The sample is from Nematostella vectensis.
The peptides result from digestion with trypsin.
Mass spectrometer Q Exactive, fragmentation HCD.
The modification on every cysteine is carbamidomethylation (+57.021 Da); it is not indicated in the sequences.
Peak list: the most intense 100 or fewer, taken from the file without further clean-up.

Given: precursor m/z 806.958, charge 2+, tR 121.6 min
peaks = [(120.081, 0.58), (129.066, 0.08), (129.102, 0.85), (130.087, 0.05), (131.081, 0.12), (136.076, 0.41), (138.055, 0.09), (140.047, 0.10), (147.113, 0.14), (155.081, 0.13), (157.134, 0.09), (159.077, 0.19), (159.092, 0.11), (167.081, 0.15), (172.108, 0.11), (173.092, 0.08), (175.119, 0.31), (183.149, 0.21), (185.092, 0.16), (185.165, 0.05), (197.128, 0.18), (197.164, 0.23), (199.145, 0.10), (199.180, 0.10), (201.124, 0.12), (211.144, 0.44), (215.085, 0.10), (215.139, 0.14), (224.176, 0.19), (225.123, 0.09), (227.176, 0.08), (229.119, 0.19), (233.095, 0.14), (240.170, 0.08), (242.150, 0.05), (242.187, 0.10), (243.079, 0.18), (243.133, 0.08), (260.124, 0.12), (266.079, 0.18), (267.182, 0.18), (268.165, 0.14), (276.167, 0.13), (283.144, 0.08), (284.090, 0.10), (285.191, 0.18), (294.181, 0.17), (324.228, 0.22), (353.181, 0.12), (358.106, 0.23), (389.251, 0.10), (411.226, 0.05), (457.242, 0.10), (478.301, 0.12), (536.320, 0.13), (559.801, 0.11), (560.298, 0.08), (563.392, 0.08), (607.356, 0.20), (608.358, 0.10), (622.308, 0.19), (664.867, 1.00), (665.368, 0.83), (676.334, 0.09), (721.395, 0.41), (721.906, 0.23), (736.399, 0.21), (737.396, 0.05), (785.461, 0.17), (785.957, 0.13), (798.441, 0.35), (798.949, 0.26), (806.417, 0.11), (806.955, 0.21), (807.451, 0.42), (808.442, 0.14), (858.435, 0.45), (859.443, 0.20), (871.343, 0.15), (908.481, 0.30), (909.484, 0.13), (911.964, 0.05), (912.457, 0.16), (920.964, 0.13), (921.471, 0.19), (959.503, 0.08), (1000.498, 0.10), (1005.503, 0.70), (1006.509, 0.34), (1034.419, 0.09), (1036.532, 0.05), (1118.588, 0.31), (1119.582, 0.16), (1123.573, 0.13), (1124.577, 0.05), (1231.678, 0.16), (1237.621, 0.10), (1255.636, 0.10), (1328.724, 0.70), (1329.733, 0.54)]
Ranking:
1. [+43.0058]-KLPLIFHVNWFR	70%
2. K[+43.0058]LPLIFHVNWFR	10%
Too few site-determining ions to place the modification firmly.
Neutral mass: 1611.901 Da
Labelled peaks (first sequence):
| m/z | ion |
|---|---|
| 664.867 | y10++ |
| 665.368 | y10++ 13C |
| 1005.503 | y7+ |
| 1328.724 | y10+ |
| 120.081 | Imm-F |
| 1329.733 | y10+ 13C |
| 858.435 | y6+ |
| 798.441 | p-NH3++ |
| 1006.509 | y7+ 13C |
| 1118.588 | y8+ |
| 175.119 | y1+ |
| 798.949 | p-NH3++ 13C |
| 324.228 | int. LPL |
| 806.955 | p++ |
| 859.443 | y6+ 13C |
| 622.308 | y4+ |
| 285.191 | b2+ |
| 267.182 | b2-H2O+ |
| 1119.582 | y8+ 13C |
| 1231.678 | y9+ |
| 268.165 | b2-NH3+ |
| 478.301 | b4-NH3+ |
| 559.801 | y8++ |
| 172.108 | b1+ |
| 159.092 | Imm-W |
| 608.358 | int. PLIFH |
| 560.298 | y8++ 13C |